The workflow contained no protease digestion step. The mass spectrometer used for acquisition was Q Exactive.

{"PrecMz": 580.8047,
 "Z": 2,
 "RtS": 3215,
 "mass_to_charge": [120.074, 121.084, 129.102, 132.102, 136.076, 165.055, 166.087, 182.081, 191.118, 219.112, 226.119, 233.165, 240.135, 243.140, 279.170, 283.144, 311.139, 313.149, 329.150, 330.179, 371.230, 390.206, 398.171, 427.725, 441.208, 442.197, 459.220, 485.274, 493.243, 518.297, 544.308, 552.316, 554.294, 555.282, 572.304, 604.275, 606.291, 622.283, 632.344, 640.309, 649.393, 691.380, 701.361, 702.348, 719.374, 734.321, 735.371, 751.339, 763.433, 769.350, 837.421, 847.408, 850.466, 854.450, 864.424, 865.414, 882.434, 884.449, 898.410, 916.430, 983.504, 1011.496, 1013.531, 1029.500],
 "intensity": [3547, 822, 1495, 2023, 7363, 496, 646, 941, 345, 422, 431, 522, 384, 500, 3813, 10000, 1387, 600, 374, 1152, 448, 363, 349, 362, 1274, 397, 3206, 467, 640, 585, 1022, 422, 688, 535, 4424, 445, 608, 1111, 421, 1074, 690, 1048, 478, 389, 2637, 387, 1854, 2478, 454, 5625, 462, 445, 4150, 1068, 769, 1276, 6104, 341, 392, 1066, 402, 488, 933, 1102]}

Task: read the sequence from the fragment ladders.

The precursor sits at m/z 580.8047 with charge 2+, so the neutral mass is 1159.595 Da.

y series, read from the C-terminus, beginning at water plus a proton (19.018):
y1 132.102: +113.084 = L/I
y2 279.170: +147.068 = F
y? 649.393: +370.223 = a gap, not read here
y? 763.433: +114.040 = N
y? 850.466: +87.033 = S
y? 1013.531: +163.065 = Y
From the final y ion to the full peptide (MH+): 147.07 = F

b series, N-terminal end first, starting from the mass of a proton (1.007):
b2 311.139: +310.132 = a mass that would fit F + Y
b3 398.171: +87.032 = S
b5 640.309: +242.138 = a mass that would fit E + L/I, or K + N
b6 769.350: +129.041 = E
b7 882.434: +113.084 = L/I
b8 1029.500: +147.066 = F
Delta (MH+ - H2O - last b): 113.09 = L/I

From b 640.309, y 649.393 and the neutral mass: 128.09 = K

Assigned peptide FYSNKEIFL, theoretical mass 1159.591 Da. The mass differences alone cannot distinguish L from I.

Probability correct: 99%
Peak identities: 132.102: y1; 136.076: immonium Y; 279.170: y2; 283.144: a2; 311.139: b2; 330.179: internal SNK; 371.230: internal KEI; 398.171: b3; 459.220: internal SNKE; 485.274: internal NKEI; 493.243: internal YSNK; 518.297: internal KEIF; 640.309: b5; 649.393: y5; 751.339: b6-18; 763.433: y6; 769.350: b6; 850.466: y7; 864.424: b7-18; 865.414: b7-17; 882.434: b7; 1011.496: b8-18; 1013.531: y8; 1029.500: b8